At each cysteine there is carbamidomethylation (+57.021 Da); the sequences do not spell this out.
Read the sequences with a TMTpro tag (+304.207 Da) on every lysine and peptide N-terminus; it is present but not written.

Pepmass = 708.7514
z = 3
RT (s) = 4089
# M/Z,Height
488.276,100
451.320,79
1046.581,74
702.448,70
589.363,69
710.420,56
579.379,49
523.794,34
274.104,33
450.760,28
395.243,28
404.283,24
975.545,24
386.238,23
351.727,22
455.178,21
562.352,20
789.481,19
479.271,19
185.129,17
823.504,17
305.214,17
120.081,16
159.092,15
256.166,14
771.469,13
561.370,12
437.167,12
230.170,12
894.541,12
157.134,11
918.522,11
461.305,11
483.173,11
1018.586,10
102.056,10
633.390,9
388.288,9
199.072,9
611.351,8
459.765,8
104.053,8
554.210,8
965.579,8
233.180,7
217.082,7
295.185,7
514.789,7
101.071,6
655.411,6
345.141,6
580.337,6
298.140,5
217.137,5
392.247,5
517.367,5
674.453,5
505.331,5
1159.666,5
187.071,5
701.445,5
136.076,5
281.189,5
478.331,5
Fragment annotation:
m/z 451.320: y1 +K
m/z 579.379: y2 +Q
m/z 710.420: y3 +M
m/z 823.504: y4 +I
m/z 894.541: y5 +A
m/z 965.579: y6 +A
m/z 404.283: b1 +V
m/z 461.305: b2 +G
m/z 589.363: b3 +Q
m/z 702.448: b4 +L
m/z 789.481: b5 +S
m/z 918.522: b6 +E
m/z 975.545: b7 +G
m/z 1046.581: b8 +A
m/z 1159.666: b9 +I
m/z 562.352: y2-NH3
m/z 771.469: b5-H2O
m/z 561.370: a3
m/z 674.453: a4
m/z 1018.586: a8
m/z 157.134: int(AI-CO)
m/z 185.129: int(AI)
m/z 187.071: int(EG)
m/z 199.072: int(SE-H2O)
m/z 217.082: int(SE)
m/z 256.166: int(AIA)
m/z 274.104: int(SEG)
m/z 345.141: int(SEGA)
m/z 101.071: imm(Q)
m/z 102.056: imm(E)
m/z 104.053: imm(M)
m/z 305.214: intact tag
First choice: VGQLSEGAIAAIMQK (high)
Theoretical neutral mass: 2123.2270 Da
Mass error: +2.5 ppm
Bonds covered: 14 of 14
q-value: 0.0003
Protein's organism: Homo sapiens
Observed mass: 2123.232 Da
Order not fixed by the main ion series: none

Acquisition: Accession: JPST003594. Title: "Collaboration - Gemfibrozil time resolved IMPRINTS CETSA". This one is from Homo sapiens. PC3 cells treated with gemfibrozil or DMSO, heat-challenged at several temperatures, soluble proteins digested, TMT16 labelled and pooled per temperature, fractionated offline, analysed on a Q Exactive. Recorded for this sample: strain: PC3; fraction: 18. The proteins underwent trypsin digestion. Tandem mass spectra were obtained on Q Exactive by means of HCD fragmentation.